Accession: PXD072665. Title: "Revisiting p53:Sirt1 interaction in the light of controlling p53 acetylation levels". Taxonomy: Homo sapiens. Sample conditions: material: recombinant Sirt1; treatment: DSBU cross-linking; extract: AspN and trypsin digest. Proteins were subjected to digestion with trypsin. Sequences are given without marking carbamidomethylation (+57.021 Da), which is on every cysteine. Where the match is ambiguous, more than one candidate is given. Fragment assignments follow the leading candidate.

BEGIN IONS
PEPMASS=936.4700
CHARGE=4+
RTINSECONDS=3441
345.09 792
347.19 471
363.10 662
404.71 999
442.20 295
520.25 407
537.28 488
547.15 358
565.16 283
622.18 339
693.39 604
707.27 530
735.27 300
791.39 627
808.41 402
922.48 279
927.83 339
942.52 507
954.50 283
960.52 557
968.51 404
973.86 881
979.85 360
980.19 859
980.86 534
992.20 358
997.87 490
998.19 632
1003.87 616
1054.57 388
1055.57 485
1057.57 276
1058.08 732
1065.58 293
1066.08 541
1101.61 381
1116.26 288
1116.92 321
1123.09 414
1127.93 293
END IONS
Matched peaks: 537.28 [y4], 693.39 [y5 +R], 347.19 [y5 2+], 808.41 [y6 +D], 404.71 [y6 2+], 979.85 [y24 3+], 363.10 [b3 +CSD], 565.16 [b5 +SD], 622.18 [b6 +G], 735.27 [b7 +L], 520.25 [y4-NH3], 791.39 [y6-NH3], 345.09 [b3-H2O], 547.15 [b5-H2O], 707.27 [a7], 980.19 [y24 3+ 13C]
Rank 1: CSDSDGLAPPQHLIRVEGNLRVEYLDDRNTFR, probability 0.90
Elemental formula: C159H252N50O53S
Theoretical neutral mass: 3741.8282 Da
Precursor mass error: +6.1 ppm
Share of listed intensity explained: 44%
Bonds covered: 8 of 31
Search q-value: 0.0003
Protein match: Cellular tumor antigen p53 (TP53, P04637)
Protein's organism: Homo sapiens
Precursor neutral mass: 3741.851 Da
Stretches of unproven order: C1-D3, S4-D5, P9-D26, N29-R32